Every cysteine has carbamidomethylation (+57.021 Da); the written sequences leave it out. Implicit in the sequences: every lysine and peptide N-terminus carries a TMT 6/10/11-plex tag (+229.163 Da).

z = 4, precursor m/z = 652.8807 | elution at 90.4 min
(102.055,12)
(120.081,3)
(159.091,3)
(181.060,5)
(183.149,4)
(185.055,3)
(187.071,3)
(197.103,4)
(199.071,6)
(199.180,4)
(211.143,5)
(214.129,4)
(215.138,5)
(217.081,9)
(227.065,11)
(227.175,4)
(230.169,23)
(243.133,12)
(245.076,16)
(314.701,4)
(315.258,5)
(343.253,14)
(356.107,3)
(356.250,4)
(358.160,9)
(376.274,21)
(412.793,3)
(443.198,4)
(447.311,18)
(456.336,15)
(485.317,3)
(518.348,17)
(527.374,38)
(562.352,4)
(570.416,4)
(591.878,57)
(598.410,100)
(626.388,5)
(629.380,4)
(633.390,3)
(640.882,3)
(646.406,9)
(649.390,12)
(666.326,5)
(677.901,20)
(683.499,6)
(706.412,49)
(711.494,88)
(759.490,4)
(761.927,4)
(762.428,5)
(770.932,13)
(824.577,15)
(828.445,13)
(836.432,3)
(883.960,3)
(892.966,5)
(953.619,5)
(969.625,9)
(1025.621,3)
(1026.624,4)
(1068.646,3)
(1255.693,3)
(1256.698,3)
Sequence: LLAALLEDEGGN(+0.98)GRPLLQAAK (near certain, 99%)
Formula: C110[13C]8H200N28[15N]2O35 | Theoretical neutral mass: 2607.5001 Da | Error: -2.5 ppm | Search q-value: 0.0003 | Taxon: Mus musculus | Observed mass: 2607.494 Da | Order not fixed by the main ion series: G13-R14, P15-L16
Fragment assignments: 102.055 [immonium E], 183.149 [internal PL-CO], 187.071 [internal EG], 199.180 [internal LL-CO], 211.143 [internal PL], 214.129 [internal GR], 215.138 [internal LE-CO], 217.081 [internal ED-CO], 227.065 [internal ED-H2O], 227.175 [internal LL], 230.169 [intact tag], 243.133 [internal LE], 245.076 [internal ED], 315.258 [a(1)], 343.253 [b(1)], 358.160 [internal LED], 376.274 [y(1)], 447.311 [y(2)], 456.336 [b(2)], 485.317 [y(7)^2], 518.348 [y(3)], 527.374 [b(3)], 570.416 [a(4)], 591.878 [y(9)^2], 598.410 [b(4)], 629.380 [y(4)-NH3], 640.882 [y(10)-NH3^2], 646.406 [y(4)], 649.390 [y(10)^2], 677.901 [y(11)^2], 683.499 [a(5)], 706.412 [y(12)^2], 711.494 [b(5)], 759.490 [y(5)], 761.927 [y(13)-H2O^2], 762.428 [y(13)-H2O^2 iso1], 770.932 [y(13)^2], 824.577 [b(6)], 828.445 [y(14)^2], 883.960 [y(15)-H2O^2], 892.966 [y(15)^2], 953.619 [b(7)], 969.625 [y(7)], 1068.646 [b(8)]

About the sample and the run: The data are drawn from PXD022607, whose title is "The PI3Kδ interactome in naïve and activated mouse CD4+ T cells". The sample analysed here came from Mus musculus. Experimental condition: material: CD4+ T cell blasts; extract: streptavidin affinity purification; mixed: p110δ-AviTag vs control pull-down, unstimulated vs TCR-stimulated. The peptides result from digestion with trypsin. The instrument was Q Exactive Plus, and the fragmentation method was HCD.